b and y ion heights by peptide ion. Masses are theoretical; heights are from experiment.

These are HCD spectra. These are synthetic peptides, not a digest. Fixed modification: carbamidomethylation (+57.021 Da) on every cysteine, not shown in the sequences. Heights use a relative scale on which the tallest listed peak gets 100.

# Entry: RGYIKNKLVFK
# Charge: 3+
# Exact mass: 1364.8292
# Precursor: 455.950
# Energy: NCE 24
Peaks
(147.113) 32 y1
(294.181) 25 y2
(366.711) 8 b6^2+
(374.739) 32 y6^2+
(377.193) 12 b3
(393.250) 6 y3
(430.759) 29 b7^2+
(438.787) 10 y7^2+
(487.301) 14 b8^2+
(490.277) 39 b4
(506.334) 21 y4
(536.835) 48 b9^2+
(610.369) 100 b10^2+
(618.372) 38 b5
(634.429) 19 y5
(732.415) 7 b6
(748.472) 35 y6
END

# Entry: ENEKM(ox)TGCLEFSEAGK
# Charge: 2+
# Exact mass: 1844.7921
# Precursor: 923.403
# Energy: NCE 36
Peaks
(147.113) 56 y1
(204.134) 100 y2
(244.093) 27 b2
(275.171) 76 y3
(373.135) 20 b3
(404.214) 18 y4
(491.246) 51 y5
(638.314) 57 y6
(767.357) 31 y7
(1097.493) 52 y10
(1198.541) 29 y11
END

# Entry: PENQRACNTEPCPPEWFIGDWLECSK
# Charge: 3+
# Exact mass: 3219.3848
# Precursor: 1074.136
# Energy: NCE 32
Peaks
(147.113) 3 y1
(227.103) 9 b2
(234.145) 7 y2
(341.146) 2 b3
(394.175) 18 y3
(469.204) 2 b4
(469.208) 2 y7^2+
(485.712) 4 b8^2+
(523.218) 13 y4
(536.235) 6 b9^2+
(600.757) 22 b10^2+
(625.305) 4 b5
(636.302) 8 y5
(649.283) 12 b11^2+
(696.342) 2 b6
(729.298) 10 b12^2+
(777.825) 3 b13^2+
(822.381) 17 y6
(826.351) 3 b14^2+
(833.882) 4 y13^2+
(856.373) 4 b7
(882.409) 100 y14^2+
(890.872) 5 b15^2+
(937.408) 7 y7
(962.424) 3 y15^2+
(970.416) 8 b8
(983.912) 2 b16^2+
(994.430) 29 y8
(1010.950) 3 y16^2+
(1071.464) 7 b9
(1107.514) 17 y9
(1200.506) 57 b10
(1254.582) 15 y10
(1349.594) 3 b22^2+
(1440.631) 13 y23^2+
(1440.662) 13 y11
(1457.590) 23 b12
(1569.704) 4 y12
(1666.757) 9 y13
(1763.810) 15 y14
END

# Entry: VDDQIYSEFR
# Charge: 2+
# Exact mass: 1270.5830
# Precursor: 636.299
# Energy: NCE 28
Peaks
(175.119) 4 y1
(215.103) 18 b2
(322.187) 13 y2
(330.130) 10 b3
(351.166) 1 y5^2+
(407.708) 1 y6^2+
(451.230) 5 y3
(458.188) 22 b4
(471.738) 1 y7^2+
(529.251) 1 y8^2+
(538.262) 29 y4
(571.272) 10 b5
(586.765) 1 y9^2+
(701.325) 100 y5
(734.336) 1 b6
(814.409) 36 y6
(821.368) 1 b7
(942.468) 9 y7
(950.410) 1 b8
(1057.495) 17 y8
(1172.522) 13 y9
END

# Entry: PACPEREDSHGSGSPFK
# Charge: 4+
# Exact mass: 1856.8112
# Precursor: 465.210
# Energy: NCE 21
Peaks
(147.113) 22 y1
(169.097) 15 b2
(294.181) 2 y2
(329.128) 10 b3
(340.174) 3 y7^2+
(391.234) 5 y3
(393.833) 37 b10^3+
(408.704) 3 y8^2+
(412.840) 20 b11^3+
(435.206) 8 y12^3+
(441.851) 18 b12^3+
(452.220) 100 y9^2+
(478.201) 82 b8^2+
(489.869) 33 b14^3+
(509.733) 2 y10^2+
(510.571) 25 y14^3+
(521.717) 5 b9^2+
(522.220) 14 b15^3+
(535.287) 9 y5
(563.914) 76 y15^3+
(574.254) 3 y11^2+
(587.593) 91 y16^3+
(590.246) 5 b10^2+
(622.320) 12 y6
(679.341) 28 y7
(734.299) 20 b14^2+
(765.353) 4 y14^2+
(816.400) 2 y8
END

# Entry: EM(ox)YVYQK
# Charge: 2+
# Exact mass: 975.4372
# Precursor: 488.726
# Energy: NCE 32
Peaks
(147.113) 28 y1
(275.171) 26 y2
(277.085) 14 b2
(350.687) 1 y5^2+
(424.205) 2 y6^2+
(438.235) 100 y3
(440.149) 5 b3
(537.303) 36 y4
(539.217) 3 b4
(700.366) 66 y5
(702.280) 1 b5
(847.402) 2 y6
END

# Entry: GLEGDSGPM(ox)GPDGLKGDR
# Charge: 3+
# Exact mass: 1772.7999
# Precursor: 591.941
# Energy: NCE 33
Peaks
(171.113) 82 b2
(175.119) 42 y1
(300.155) 12 b3
(323.188) 14 y6^2+
(347.167) 34 y3
(429.227) 9 y8^2+
(457.738) 54 y9^2+
(475.262) 15 y4
(531.256) 13 y10^2+
(579.782) 100 y11^2+
(608.293) 75 y12^2+
(645.368) 42 y6
(651.809) 73 y13^2+
(709.322) 26 y14^2+
(737.833) 82 y15^2+
(760.395) 9 y7
(802.354) 48 y16^2+
(857.448) 24 y8
(914.469) 56 y9
(1158.557) 7 y11
END

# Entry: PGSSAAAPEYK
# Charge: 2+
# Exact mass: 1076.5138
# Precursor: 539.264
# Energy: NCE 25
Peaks
(147.113) 57 y1
(155.081) 67 b2
(242.114) 49 b3
(310.176) 55 y2
(329.146) 24 b4
(400.183) 23 b5
(471.220) 26 b6
(536.271) 100 y4
(542.257) 37 b7
(607.309) 50 y5
(678.346) 51 y6
(749.383) 43 y7
(768.352) 37 b9
(836.415) 45 y8
(923.447) 48 y9
(980.468) 54 y10
END

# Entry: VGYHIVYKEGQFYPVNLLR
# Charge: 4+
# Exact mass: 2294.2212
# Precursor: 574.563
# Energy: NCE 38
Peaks
(157.097) 4 b2
(175.119) 32 y1
(201.147) 2 y3^2+
(229.113) 1 b4^2+
(285.655) 1 b5^2+
(288.203) 15 y2
(320.160) 1 b3
(335.190) 1 b6^2+
(356.229) 17 y6^2+
(401.287) 17 y3
(425.556) 1 b11^3+
(457.219) 30 b4
(515.330) 99 y4
(545.290) 3 b9^2+
(570.303) 39 b5
(573.801) 2 b10^2+
(575.324) 4 y9^2+
(614.398) 27 y5
(637.830) 5 b11^2+
(669.372) 28 b6
(711.451) 100 y6
(792.896) 2 b13^2+
(832.435) 18 b7
(874.515) 2 y7
(960.530) 2 b8
(1021.583) 1 y8
(1089.573) 2 b9
(1146.594) 1 b10
(1274.653) 1 b11
END

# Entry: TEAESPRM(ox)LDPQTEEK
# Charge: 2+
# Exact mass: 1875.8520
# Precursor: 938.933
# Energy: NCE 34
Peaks
(147.113) 16 y1
(231.098) 29 b2
(276.155) 30 y2
(302.135) 9 b3
(405.198) 11 y3
(506.246) 30 y4
(731.357) 100 y6
(1146.510) 74 b10
END

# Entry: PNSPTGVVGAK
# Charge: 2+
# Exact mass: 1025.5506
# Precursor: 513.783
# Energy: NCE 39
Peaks
(147.113) 43 y1
(212.103) 100 b2
(218.150) 12 y2
(275.171) 43 y3
(299.135) 36 b3
(364.719) 10 y8^2+
(374.240) 58 y4
(473.308) 5 y5
(530.330) 24 y6
(631.377) 26 y7
(728.430) 71 y8
(815.462) 36 y9
(929.505) 41 y10
END

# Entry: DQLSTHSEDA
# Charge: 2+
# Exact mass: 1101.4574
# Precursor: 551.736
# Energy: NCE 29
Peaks
(205.082) 17 y2
(244.093) 100 b2
(357.177) 11 b3
(385.177) 1 b7^2+
(421.157) 1 y4
(430.193) 2 y8^2+
(444.209) 2 b4
(449.699) 1 b8^2+
(494.223) 1 y9^2+
(507.212) 4 b9^2+
(558.215) 9 y5
(659.263) 10 y6
(682.315) 1 b6
(746.295) 52 y7
(769.348) 2 b7
(859.379) 65 y8
(898.390) 8 b8
(1013.417) 3 b9
END

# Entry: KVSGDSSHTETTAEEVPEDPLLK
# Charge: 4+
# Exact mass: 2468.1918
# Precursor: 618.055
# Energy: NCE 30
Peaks
(147.113) 4 y1
(228.171) 1 b2
(260.197) 3 y2
(315.203) 1 b3
(406.232) 67 y7^2+
(455.766) 1 y8^2+
(470.334) 27 y4
(487.251) 1 b5
(514.736) 4 b10^2+
(565.260) 7 b11^2+
(585.361) 8 y5
(615.784) 12 b12^2+
(651.302) 21 b13^2+
(661.315) 1 b7
(714.403) 7 y6
(715.823) 51 b14^2+
(780.345) 69 b15^2+
(798.374) 4 b8
(811.456) 100 y7
(829.879) 5 b16^2+
(899.422) 1 b9
(910.524) 3 y8
(1028.464) 3 b10
(1129.512) 3 b11
END